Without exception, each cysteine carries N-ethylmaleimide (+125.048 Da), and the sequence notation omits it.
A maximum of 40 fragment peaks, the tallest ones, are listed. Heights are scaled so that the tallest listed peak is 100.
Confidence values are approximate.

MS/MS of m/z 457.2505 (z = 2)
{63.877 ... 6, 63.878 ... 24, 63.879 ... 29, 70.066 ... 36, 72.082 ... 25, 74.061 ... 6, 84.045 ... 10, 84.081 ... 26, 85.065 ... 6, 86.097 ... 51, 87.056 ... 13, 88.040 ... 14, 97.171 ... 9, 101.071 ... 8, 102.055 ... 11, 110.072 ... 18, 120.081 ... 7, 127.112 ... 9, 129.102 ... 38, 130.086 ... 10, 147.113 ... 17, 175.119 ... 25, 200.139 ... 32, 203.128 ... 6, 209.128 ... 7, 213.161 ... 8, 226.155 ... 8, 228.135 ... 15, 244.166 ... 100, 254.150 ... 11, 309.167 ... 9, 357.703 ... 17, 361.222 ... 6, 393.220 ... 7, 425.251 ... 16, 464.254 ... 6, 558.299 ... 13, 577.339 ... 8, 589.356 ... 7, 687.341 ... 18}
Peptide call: GAAHIGM[+15.9949]LK (prob. 0.99)
Mods: oxidation on M7; Error: +1.4 ppm; Bonds covered: 5 of 8; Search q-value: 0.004; Source protein: Neuropathy target esterase sws (sws, Q9U969); Neutral mass: 912.486 Da
Peak assignments:
* 84.081 = imm(K-NH3)
* 86.097 = imm(L/I)
* 101.071 = a2
* 110.072 = imm(H)
* 129.102 = y1-H2O
* 130.086 = y1-NH3
* 147.113 = y1
* 357.703 = y6++
* 361.222 = y7-CH4SO++
* 393.220 = y7++
* 425.251 = parent-CH4SO++
* 464.254 = y4
* 577.339 = y5

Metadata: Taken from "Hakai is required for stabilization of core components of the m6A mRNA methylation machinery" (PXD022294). organism=Drosophila melanogaster. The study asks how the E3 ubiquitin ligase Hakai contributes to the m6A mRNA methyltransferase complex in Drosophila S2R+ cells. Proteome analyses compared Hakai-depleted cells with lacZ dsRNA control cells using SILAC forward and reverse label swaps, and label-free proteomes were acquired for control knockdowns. Experimental condition: strain: S2R+; material: cells; genotype: control knockdown (lacZ dsRNA). Cleavage enzyme: trypsin. Fragment spectra were generated by HCD and measured on Q Exactive Plus.